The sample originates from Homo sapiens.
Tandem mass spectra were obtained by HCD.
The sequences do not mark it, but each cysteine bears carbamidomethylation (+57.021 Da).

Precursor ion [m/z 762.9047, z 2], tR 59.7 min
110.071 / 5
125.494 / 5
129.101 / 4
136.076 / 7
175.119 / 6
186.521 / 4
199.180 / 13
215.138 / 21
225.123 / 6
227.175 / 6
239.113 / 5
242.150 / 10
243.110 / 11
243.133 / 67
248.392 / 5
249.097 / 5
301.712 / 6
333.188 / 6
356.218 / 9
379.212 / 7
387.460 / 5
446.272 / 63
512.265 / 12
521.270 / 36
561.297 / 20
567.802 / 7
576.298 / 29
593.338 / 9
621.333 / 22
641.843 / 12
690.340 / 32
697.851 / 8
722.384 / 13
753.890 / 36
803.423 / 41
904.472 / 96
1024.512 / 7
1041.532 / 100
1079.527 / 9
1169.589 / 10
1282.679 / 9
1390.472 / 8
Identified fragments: 175.119 (y1); 333.188 (y3); 446.272 (y4); 561.297 (y5); 690.340 (y6); 803.423 (y7); 904.472 (y8); 1041.532 (y9); 521.270 (y9²⁺); 1169.589 (y10); 1282.679 (y11); 641.843 (y11²⁺); 243.133 (b2); 356.218 (b3); 621.333 (b5); 722.384 (b6); 1079.527 (b9); 1024.512 (y9-NH3); 512.265 (y9-H2O²⁺); 576.298 (y10-H2O²⁺); 697.851 (y12-NH3²⁺); 225.123 (b2-H2O); 215.138 (a2); 593.338 (a5); 239.113 (internal-HT); 242.150 (internal-LQ); 110.071 (Imm-H)
Ranking:
  LELQHTLEDLSAR (confidence 0.99)
Modifications: none | Elemental formula: C65H109N19O23 | Protein match: Short coiled-coil protein (SCOC, Q9UIL1) | Protein positions: 105-117 | Neutral mass: 1523.795 Da | Order not fixed by the main ion series: L1-E2, S11-A12